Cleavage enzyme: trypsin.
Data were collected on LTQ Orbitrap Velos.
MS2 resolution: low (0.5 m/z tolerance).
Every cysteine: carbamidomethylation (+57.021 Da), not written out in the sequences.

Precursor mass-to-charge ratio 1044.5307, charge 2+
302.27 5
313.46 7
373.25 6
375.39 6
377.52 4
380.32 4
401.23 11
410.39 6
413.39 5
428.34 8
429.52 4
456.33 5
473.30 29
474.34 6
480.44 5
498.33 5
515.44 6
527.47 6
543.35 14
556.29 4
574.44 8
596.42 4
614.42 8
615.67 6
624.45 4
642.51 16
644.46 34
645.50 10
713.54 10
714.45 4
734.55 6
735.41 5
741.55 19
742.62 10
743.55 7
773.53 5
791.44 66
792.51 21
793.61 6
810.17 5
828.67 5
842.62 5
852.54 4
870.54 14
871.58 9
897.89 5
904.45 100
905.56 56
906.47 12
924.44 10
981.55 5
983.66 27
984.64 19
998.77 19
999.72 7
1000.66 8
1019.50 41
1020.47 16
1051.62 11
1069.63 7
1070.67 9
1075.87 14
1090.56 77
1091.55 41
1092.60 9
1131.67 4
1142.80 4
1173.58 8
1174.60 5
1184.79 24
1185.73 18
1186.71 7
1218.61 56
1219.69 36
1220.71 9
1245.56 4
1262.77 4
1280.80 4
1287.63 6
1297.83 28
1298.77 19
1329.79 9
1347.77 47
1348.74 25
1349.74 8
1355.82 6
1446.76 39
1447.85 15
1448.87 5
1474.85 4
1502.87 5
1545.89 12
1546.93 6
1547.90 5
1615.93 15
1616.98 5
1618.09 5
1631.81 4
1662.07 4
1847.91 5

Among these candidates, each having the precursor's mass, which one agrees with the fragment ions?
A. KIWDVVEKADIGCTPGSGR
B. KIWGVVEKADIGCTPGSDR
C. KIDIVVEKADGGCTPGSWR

A fits best. b and y ions that find a matching peak: 23 for A, 5 for B and 7 for C.

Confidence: 0.99
Peaks accounted for:
m/z 473.30: y5
m/z 574.44: y6
m/z 734.55: y7
m/z 791.44: y8
m/z 904.45: y9
m/z 1019.50: y10
m/z 1090.56: y11
m/z 1218.61: y12
m/z 1347.77: y13
m/z 1446.76: y14
m/z 1545.89: y15
m/z 428.34: b3
m/z 543.35: b4
m/z 642.51: b5
m/z 741.55: b6
m/z 870.54: b7
m/z 998.77: b8
m/z 1069.63: b9
m/z 1184.79: b10
m/z 1297.83: b11
m/z 1615.93: b14
m/z 302.27: y3-NH3
m/z 456.33: y5-NH3
m/z 556.29: y6-H2O
m/z 1329.79: y13-H2O
m/z 410.39: b3-H2O
m/z 624.45: b5-H2O
m/z 852.54: b7-H2O
m/z 981.55: b8-NH3
m/z 1051.62: b9-H2O
m/z 1280.80: b11-NH3
m/z 515.44: a4
m/z 614.42: a5
m/z 713.54: a6
m/z 842.62: a7
m/z 474.34: y5 M+1
m/z 742.62: b6 M+1
m/z 792.51: y8 M+1
m/z 871.58: b7 M+1
m/z 905.56: y9 M+1
m/z 999.72: b8 M+1
m/z 1020.47: y10 M+1
m/z 1091.55: y11 M+1
m/z 1185.73: b10 M+1
m/z 1219.69: y12 M+1
m/z 1298.77: b11 M+1
m/z 1348.74: y13 M+1
m/z 1447.85: y14 M+1
m/z 1546.93: y15 M+1
m/z 1616.98: b14 M+1